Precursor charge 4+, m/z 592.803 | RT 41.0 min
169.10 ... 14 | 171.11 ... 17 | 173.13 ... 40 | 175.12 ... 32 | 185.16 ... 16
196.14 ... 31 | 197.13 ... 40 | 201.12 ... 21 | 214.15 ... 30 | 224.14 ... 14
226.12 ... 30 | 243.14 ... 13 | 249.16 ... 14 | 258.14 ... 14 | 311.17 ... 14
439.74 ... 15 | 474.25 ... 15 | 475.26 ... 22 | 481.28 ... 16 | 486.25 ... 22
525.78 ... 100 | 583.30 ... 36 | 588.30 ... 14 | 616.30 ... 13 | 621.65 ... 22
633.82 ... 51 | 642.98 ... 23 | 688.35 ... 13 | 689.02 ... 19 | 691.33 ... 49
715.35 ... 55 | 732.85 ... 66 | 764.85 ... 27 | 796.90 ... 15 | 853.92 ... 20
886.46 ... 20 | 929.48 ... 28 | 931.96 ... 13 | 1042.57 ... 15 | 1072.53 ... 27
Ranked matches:
#1 QLSIGVNKM(ox)DTDTAGPYSK(me3)ER (80%)
Observed mass: 2367.183 Da
Explained peaks: 525.78 (y9(2+)); 732.85 (y13-CH4SO(2+)); 633.82 (y11(2+)); 691.33 (y12(2+)); 173.13 (int(LS-CO)); 583.30 (y10(2+)); 175.12 (y1); 214.15 (a2); 226.12 (int(AGP)); 764.85 (y13(2+)); 642.98 (y17(3+)); 475.26 (y8(2+)); 201.12 (int(LS)); 689.02 (b19(3+)); 171.11 (int(IG)); 481.28 (b5-H2O); 439.74 (y7(2+)); 224.14 (b2-H2O); 258.14 (int(SIG)); 311.17 (b3-H2O); 588.30 (precursor-H2O(4+)); 243.14 (int(NK))

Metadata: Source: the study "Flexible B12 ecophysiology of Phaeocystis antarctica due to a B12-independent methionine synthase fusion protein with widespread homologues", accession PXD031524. Sampled organism(s): Phaeocystis antarctica. The digesting enzyme was trypsin. Spectra from Q Exactive.